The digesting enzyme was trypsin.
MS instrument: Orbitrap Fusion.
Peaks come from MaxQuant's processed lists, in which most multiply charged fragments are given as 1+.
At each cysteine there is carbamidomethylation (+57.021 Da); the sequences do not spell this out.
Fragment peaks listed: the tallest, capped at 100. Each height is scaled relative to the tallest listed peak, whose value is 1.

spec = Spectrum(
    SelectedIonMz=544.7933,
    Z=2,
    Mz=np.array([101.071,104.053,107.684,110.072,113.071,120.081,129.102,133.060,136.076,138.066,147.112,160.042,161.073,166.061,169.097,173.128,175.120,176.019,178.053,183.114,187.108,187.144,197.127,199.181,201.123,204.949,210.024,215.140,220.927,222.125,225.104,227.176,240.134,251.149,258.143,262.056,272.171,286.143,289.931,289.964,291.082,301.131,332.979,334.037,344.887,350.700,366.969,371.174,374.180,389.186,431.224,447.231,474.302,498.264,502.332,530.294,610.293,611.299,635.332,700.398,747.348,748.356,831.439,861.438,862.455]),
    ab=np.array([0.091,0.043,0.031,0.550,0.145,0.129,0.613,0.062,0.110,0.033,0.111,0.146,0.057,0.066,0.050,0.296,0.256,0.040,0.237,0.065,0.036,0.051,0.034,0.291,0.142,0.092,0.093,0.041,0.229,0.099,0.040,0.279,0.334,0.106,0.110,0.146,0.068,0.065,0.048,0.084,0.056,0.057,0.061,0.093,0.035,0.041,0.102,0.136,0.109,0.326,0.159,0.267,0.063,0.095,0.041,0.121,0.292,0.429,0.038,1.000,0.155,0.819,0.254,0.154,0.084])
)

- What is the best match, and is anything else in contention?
  EKMPEVLSR
ID confidence: 0.90

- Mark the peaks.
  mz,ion
104.053,imm M
175.120,y1
240.134,b2-H2O
258.143,b2
350.700,y6^2+
371.174,b3-H2O
389.186,b3
474.302,y4
700.398,y6
831.439,y7

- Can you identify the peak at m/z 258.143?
  The ion at m/z 258.143 is b2, corresponding to the first 2 residues (EK), charge 1+.

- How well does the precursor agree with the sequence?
  The error is +2.3 ppm relative to the theoretical m/z of 544.7921.